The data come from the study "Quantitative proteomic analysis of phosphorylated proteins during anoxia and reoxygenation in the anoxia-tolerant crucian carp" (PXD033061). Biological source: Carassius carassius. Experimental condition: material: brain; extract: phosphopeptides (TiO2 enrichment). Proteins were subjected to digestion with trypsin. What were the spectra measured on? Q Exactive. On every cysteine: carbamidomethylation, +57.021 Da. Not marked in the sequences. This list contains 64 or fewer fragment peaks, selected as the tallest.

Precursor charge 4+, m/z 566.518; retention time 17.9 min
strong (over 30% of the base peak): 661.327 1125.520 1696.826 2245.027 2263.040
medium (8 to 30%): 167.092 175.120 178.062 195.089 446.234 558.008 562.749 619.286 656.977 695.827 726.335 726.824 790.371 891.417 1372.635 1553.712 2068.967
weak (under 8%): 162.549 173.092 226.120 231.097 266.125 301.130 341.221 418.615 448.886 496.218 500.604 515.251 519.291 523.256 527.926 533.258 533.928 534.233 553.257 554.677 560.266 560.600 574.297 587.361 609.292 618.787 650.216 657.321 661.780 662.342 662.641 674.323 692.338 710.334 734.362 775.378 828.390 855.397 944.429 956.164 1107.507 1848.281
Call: GHTAELTYHQPHTESQGVDR 0.99
Modifications: none
Monoisotopic mass: 2262.0414 Da
Explained intensity: 41%
Bond coverage: 12 of 19
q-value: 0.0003
Order not fixed by the main ion series: G1-H2, T3-E5, H9-Q10, P11-H12, G17-D19
Matched peaks: 167.092 [a2], 175.120 [y1], 195.089 [b2], 446.234 [y4], 496.218 [b5], 574.297 [y5], 609.292 [b6], 618.787 [y11-NH3++], 661.327 [y6], 692.338 [b7-H2O], 695.827 [y12++], 710.334 [b7], 790.371 [y7], 855.397 [b8-H2O], 891.417 [y8], 1107.507 [y10-H2O], 1125.520 [y10], 1372.635 [b12], 1553.712 [y13], 2068.967 [y18], 2263.040 [parent]